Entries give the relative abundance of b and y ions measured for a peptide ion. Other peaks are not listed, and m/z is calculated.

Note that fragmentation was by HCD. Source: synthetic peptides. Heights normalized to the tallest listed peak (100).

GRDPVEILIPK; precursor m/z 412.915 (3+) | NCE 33
m/z 880.489 intensidad 1 = b8
m/z 767.405 intensidad 5 = b7
m/z 712.460 intensidad 6 = y6
m/z 654.321 intensidad 33 = b6
m/z 583.418 intensidad 6 = y5
m/z 525.278 intensidad 25 = b5
m/z 497.290 intensidad 19 = b9²⁺
m/z 470.334 intensidad 10 = y4
m/z 426.210 intensidad 48 = b4
m/z 384.206 intensidad 1 = b7²⁺
m/z 357.250 intensidad 12 = y3
m/z 329.157 intensidad 43 = b3
m/z 327.664 intensidad 1 = b6²⁺
m/z 292.213 intensidad 1 = y5²⁺
m/z 263.143 intensidad 1 = b5²⁺
m/z 244.166 intensidad 100 = y2
m/z 235.670 intensidad 1 = y4²⁺
m/z 214.130 intensidad 5 = b2
m/z 213.608 intensidad 1 = b4²⁺
m/z 165.082 intensidad 2 = b3²⁺
m/z 147.113 intensidad 10 = y1

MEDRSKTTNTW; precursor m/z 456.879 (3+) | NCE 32
m/z 949.441 intensidad 8 = b8
m/z 848.393 intensidad 8 = b7
m/z 747.345 intensidad 29 = b6
m/z 619.294 intensidad 22 = y10²⁺
m/z 582.769 intensidad 10 = b10²⁺
m/z 554.773 intensidad 7 = y9²⁺
m/z 475.224 intensidad 12 = b8²⁺
m/z 424.700 intensidad 14 = b7²⁺
m/z 376.117 intensidad 4 = b3
m/z 374.176 intensidad 5 = b6²⁺
m/z 306.145 intensidad 34 = y2
m/z 261.090 intensidad 21 = b2
m/z 205.097 intensidad 100 = y1

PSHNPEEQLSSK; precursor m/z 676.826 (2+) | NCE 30
m/z 1168.559 intensidad 6 = y10
m/z 1119.506 intensidad 5 = b10
m/z 1032.474 intensidad 21 = b9
m/z 1031.500 intensidad 45 = y9
m/z 919.390 intensidad 7 = b8
m/z 917.457 intensidad 100 = y8
m/z 820.405 intensidad 6 = y7
m/z 691.362 intensidad 7 = y6
m/z 662.289 intensidad 4 = b6
m/z 628.299 intensidad 29 = y11²⁺
m/z 584.783 intensidad 61 = y10²⁺
m/z 562.320 intensidad 7 = y5
m/z 460.199 intensidad 5 = b8²⁺
m/z 436.194 intensidad 44 = b4
m/z 434.261 intensidad 9 = y4
m/z 322.151 intensidad 11 = b3
m/z 321.177 intensidad 19 = y3
m/z 234.145 intensidad 14 = y2
m/z 185.092 intensidad 7 = b2
m/z 147.113 intensidad 10 = y1

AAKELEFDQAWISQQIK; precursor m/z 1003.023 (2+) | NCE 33
m/z 1734.870 intensidad 2 = y14
m/z 1605.827 intensidad 14 = y13
m/z 1492.743 intensidad 21 = y12
m/z 1402.700 intensidad 9 = b12
m/z 1363.700 intensidad 39 = y11
m/z 1289.616 intensidad 9 = b11
m/z 1216.632 intensidad 39 = y10
m/z 1103.537 intensidad 15 = b10
m/z 1101.605 intensidad 21 = y9
m/z 1032.500 intensidad 6 = b9
m/z 973.547 intensidad 25 = y8
m/z 931.986 intensidad 12 = y15²⁺
m/z 904.441 intensidad 13 = b8
m/z 902.509 intensidad 46 = y7
m/z 873.428 intensidad 3 = b15²⁺
m/z 789.414 intensidad 16 = b7
m/z 716.430 intensidad 47 = y6
m/z 642.346 intensidad 27 = b6
m/z 603.346 intensidad 100 = y5
m/z 516.314 intensidad 13 = y4
m/z 513.303 intensidad 36 = b5
m/z 400.219 intensidad 78 = b4
m/z 388.255 intensidad 17 = y3
m/z 271.176 intensidad 24 = b3
m/z 260.197 intensidad 17 = y2
m/z 147.113 intensidad 11 = y1
m/z 143.081 intensidad 2 = b2

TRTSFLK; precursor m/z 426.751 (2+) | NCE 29
m/z 706.388 intensidad 63 = b6
m/z 595.345 intensidad 6 = y5
m/z 593.304 intensidad 100 = b5
m/z 446.236 intensidad 18 = b4
m/z 260.197 intensidad 21 = y2
m/z 258.156 intensidad 4 = b2
m/z 147.113 intensidad 75 = y1

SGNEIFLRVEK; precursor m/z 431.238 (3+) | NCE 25
m/z 1033.604 intensidad 1 = y8
m/z 904.561 intensidad 16 = y7
m/z 791.477 intensidad 39 = y6
m/z 644.409 intensidad 14 = y5
m/z 602.838 intensidad 100 = y10²⁺
m/z 574.327 intensidad 98 = y9²⁺
m/z 531.325 intensidad 8 = y4
m/z 517.306 intensidad 49 = y8²⁺
m/z 501.230 intensidad 1 = b5
m/z 452.784 intensidad 47 = y7²⁺
m/z 396.242 intensidad 52 = y6²⁺
m/z 388.146 intensidad 7 = b4
m/z 375.224 intensidad 4 = y3
m/z 322.708 intensidad 5 = y5²⁺
m/z 276.155 intensidad 3 = y2
m/z 266.166 intensidad 4 = y4²⁺
m/z 259.104 intensidad 7 = b3
m/z 147.113 intensidad 13 = y1
m/z 145.061 intensidad 44 = b2

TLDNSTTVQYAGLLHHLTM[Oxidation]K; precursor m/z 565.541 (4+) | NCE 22
m/z 960.463 intensidad 6 = b9
m/z 832.405 intensidad 4 = b8
m/z 814.435 intensidad 9 = y14²⁺
m/z 782.398 intensidad 3 = y6
m/z 763.911 intensidad 28 = y13²⁺
m/z 733.336 intensidad 14 = b7
m/z 720.037 intensidad 36 = y19³⁺
m/z 714.377 intensidad 100 = y12²⁺
m/z 650.348 intensidad 89 = y11²⁺
m/z 632.289 intensidad 4 = b6
m/z 568.816 intensidad 51 = y10²⁺
m/z 543.292 intensidad 3 = y14³⁺
m/z 533.297 intensidad 39 = y9²⁺
m/z 509.610 intensidad 15 = y13³⁺
m/z 508.280 intensidad 2 = y4
m/z 476.587 intensidad 21 = y12³⁺
m/z 448.245 intensidad 2 = y7²⁺
m/z 433.901 intensidad 12 = y11³⁺
m/z 379.546 intensidad 3 = y10³⁺
m/z 215.139 intensidad 3 = b2
m/z 147.113 intensidad 2 = y1

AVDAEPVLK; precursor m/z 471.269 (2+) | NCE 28
m/z 870.493 intensidad 2 = y8
m/z 771.425 intensidad 100 = y7
m/z 656.398 intensidad 14 = y6
m/z 585.361 intensidad 5 = y5
m/z 486.219 intensidad 1 = b5
m/z 456.318 intensidad 16 = y4
m/z 435.750 intensidad 2 = y8²⁺
m/z 386.216 intensidad 1 = y7²⁺
m/z 359.265 intensidad 1 = y3
m/z 357.177 intensidad 1 = b4
m/z 286.140 intensidad 6 = b3
m/z 260.197 intensidad 3 = y2
m/z 171.113 intensidad 28 = b2
m/z 147.113 intensidad 1 = y1

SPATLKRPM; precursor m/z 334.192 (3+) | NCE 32
m/z 816.476 intensidad 81 = y7
m/z 745.439 intensidad 91 = y6
m/z 644.391 intensidad 73 = y5
m/z 531.307 intensidad 100 = y4
m/z 457.268 intensidad 26 = y8²⁺
m/z 408.742 intensidad 55 = y7²⁺
m/z 403.212 intensidad 60 = y3
m/z 373.223 intensidad 43 = y6²⁺
m/z 322.699 intensidad 26 = y5²⁺
m/z 247.111 intensidad 24 = y2
m/z 185.092 intensidad 13 = b2

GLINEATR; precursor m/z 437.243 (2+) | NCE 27
m/z 703.373 intensidad 52 = y6
m/z 590.289 intensidad 100 = y5
m/z 476.246 intensidad 23 = y4
m/z 352.190 intensidad 19 = y6²⁺
m/z 347.204 intensidad 18 = y3
m/z 284.197 intensidad 7 = b3
m/z 276.167 intensidad 5 = y2
m/z 175.119 intensidad 9 = y1
m/z 171.113 intensidad 21 = b2

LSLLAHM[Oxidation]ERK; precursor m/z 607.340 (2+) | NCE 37
m/z 1013.556 intensidad 18 = y8
m/z 900.472 intensidad 27 = y7
m/z 787.388 intensidad 88 = y6
m/z 716.351 intensidad 61 = y5
m/z 579.292 intensidad 31 = y4
m/z 550.798 intensidad 36 = y9²⁺
m/z 507.282 intensidad 26 = y8²⁺
m/z 450.740 intensidad 40 = y7²⁺
m/z 432.257 intensidad 15 = y3
m/z 394.198 intensidad 43 = y6²⁺
m/z 358.679 intensidad 30 = y5²⁺
m/z 314.207 intensidad 59 = b3
m/z 303.214 intensidad 28 = y2
m/z 201.123 intensidad 100 = b2
m/z 147.113 intensidad 35 = y1